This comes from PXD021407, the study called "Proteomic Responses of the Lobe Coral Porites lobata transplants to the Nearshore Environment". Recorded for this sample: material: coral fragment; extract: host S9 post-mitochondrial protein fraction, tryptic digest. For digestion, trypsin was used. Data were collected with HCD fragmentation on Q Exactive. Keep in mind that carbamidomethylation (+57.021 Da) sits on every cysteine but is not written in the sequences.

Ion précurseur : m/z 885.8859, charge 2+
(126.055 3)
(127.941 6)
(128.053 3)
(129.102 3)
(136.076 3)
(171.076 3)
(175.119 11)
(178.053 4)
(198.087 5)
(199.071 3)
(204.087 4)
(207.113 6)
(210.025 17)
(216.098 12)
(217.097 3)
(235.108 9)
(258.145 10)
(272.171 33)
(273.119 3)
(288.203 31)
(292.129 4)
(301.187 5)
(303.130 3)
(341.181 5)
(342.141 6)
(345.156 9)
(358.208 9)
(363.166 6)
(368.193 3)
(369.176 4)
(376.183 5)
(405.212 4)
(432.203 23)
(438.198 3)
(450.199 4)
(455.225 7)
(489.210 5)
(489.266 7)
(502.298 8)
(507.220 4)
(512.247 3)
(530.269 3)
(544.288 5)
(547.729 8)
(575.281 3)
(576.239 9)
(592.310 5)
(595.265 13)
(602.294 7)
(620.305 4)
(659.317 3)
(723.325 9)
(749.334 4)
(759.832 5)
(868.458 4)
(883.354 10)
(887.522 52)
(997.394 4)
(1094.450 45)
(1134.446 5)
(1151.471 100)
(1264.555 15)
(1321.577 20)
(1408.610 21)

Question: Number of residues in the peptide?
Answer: Residues: 15.

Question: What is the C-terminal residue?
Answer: Arginine, written R.

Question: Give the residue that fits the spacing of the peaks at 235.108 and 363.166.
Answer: The peaks are 128.058 apart, matching glutamine (Q) with residue mass 128.059.

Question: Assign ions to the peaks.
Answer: 175.12 (y(1)) | 272.17 (y(2)) | 432.20 (y(3)) | 595.27 (y(4)) | 723.33 (y(5)) | 883.35 (y(6)) | 997.39 (y(7)) | 1094.45 (y(8)) | 547.73 (y(8)^2) | 1151.47 (y(9)) | 576.24 (y(9)^2) | 1264.56 (y(10)) | 1321.58 (y(11)) | 1408.61 (y(12)) | 235.11 (b(2)) | 363.17 (b(3)) | 450.20 (b(4)) | 507.22 (b(5)) | 620.31 (b(6)) | 1134.45 (y(9)-NH3) | 759.83 (y(13)-H2O^2) | 217.10 (b(2)-H2O) | 345.16 (b(3)-H2O) | 489.21 (b(5)-H2O) | 602.29 (b(6)-H2O) | 659.32 (b(7)-H2O) | 207.11 (a(2)) | 592.31 (a(6)) | 198.09 (internal-SQ-H2O) | 216.10 (internal-SQ) | 258.15 (internal-SGL) | 273.12 (internal-QSG) | 292.13 (internal-QY) | 303.13 (internal-SQS) | 136.08 (immonium Y)

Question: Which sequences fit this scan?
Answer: FSQSGLGPNCQYCPR
ID confidence: 99%

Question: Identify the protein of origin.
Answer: Sushi, von Willebrand factor type A, EGF and pentraxin domain-containing protein 1-like (PLOB_00043026, A0ABN8N1P3), residues 718 to 732.

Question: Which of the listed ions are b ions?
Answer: b2, b3, b4, b5 and b6.